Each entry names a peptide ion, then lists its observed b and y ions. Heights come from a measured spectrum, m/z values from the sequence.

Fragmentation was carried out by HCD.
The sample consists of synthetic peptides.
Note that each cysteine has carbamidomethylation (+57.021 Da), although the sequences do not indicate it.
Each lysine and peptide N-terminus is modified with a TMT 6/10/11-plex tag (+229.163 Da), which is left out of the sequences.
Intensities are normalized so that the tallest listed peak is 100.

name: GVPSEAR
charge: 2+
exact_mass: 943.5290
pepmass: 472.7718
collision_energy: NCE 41
data:
  - [175.12, 100, "y1"]
  - [246.16, 78, "y2"]
  - [287.19, 34, "b1"]
  - [386.26, 67, "b2"]
  - [462.23, 8, "y4"]
  - [559.28, 21, "y5"]
  - [570.34, 18, "b4"]
  - [699.39, 23, "b5"]

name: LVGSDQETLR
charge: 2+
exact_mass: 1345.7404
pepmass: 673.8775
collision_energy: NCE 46
data:
  - [175.12, 100, "y1"]
  - [288.20, 18, "y2"]
  - [343.25, 81, "b1"]
  - [389.25, 28, "y3"]
  - [442.32, 38, "b2"]
  - [499.34, 23, "b3"]
  - [518.29, 6, "y4"]
  - [586.38, 18, "b4"]
  - [646.35, 46, "y5"]
  - [701.40, 54, "b5"]
  - [761.38, 3, "y6"]
  - [829.46, 15, "b6"]
  - [848.41, 2, "y7"]
  - [905.43, 7, "y8"]
  - [958.50, 6, "b7"]
  - [1004.50, 7, "y9"]

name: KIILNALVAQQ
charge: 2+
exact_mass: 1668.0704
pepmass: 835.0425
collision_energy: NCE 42
data:
  - [147.08, 10, "y1"]
  - [275.14, 2, "y2"]
  - [520.87, 100, "b5^2"]
  - [556.38, 79, "b6^2"]
  - [587.43, 16, "b1"]
  - [612.93, 18, "b7^2"]
  - [662.46, 2, "b8^2"]
  - [700.51, 10, "b2"]
  - [813.60, 9, "b3"]
  - [926.68, 5, "b4"]
  - [1040.72, 12, "b5"]
  - [1111.76, 9, "b6"]
  - [1224.84, 4, "b7"]

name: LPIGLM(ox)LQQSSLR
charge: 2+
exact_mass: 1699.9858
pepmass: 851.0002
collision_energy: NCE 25
data:
  - [175.12, 5, "y1"]
  - [343.25, 100, "b1"]
  - [440.31, 2, "b2"]
  - [462.27, 2, "y4"]
  - [553.39, 6, "b3"]
  - [590.33, 1, "y5"]
  - [610.41, 1, "b4"]
  - [679.88, 32, "y12^2"]
  - [718.38, 2, "y6"]
  - [723.50, 3, "b5"]
  - [870.53, 2, "b6"]
  - [978.50, 1, "y8"]
  - [983.62, 1, "b7"]
  - [1148.61, 3, "y10"]
  - [1358.75, 18, "y12"]